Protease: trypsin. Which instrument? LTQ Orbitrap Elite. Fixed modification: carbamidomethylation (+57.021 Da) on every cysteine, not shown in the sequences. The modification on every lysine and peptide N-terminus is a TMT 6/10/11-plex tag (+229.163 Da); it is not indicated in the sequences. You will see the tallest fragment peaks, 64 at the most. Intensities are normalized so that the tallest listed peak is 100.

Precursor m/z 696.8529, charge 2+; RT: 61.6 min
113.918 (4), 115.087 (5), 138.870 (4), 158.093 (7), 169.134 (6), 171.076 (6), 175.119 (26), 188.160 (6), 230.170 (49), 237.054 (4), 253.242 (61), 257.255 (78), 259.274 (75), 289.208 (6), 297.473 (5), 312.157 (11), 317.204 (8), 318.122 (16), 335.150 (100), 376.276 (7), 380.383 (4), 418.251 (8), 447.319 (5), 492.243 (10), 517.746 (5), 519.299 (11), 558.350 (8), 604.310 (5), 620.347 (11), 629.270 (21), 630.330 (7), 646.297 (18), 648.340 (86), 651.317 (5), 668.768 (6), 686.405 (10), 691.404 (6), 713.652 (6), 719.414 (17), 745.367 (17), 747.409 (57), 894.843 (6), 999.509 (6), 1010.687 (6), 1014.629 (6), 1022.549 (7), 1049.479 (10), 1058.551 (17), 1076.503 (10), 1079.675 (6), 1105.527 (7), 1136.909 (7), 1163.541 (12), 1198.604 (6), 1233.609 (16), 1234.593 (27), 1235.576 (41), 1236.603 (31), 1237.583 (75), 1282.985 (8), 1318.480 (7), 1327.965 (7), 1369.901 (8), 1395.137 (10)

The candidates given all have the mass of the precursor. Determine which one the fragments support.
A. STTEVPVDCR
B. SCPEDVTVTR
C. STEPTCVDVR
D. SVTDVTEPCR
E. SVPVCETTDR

Final answer: A, STTEVPVDCR.

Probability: 0.99
Matched peaks: y1 = 175.119, y2 = 335.150, y5 = 646.297, y6 = 745.367, y9 = 1076.503, b1 = 317.204, b2 = 418.251, b3 = 519.299, b4 = 648.340, b5 = 747.409, b8 = 1058.551, y1-17 = 158.093, y2-17 = 318.122, y5-17 = 629.270, b4-18 = 630.330, a1 = 289.208, a4 = 620.347, a5 = 719.414, int(PVD) = 312.157, tag ion = 230.170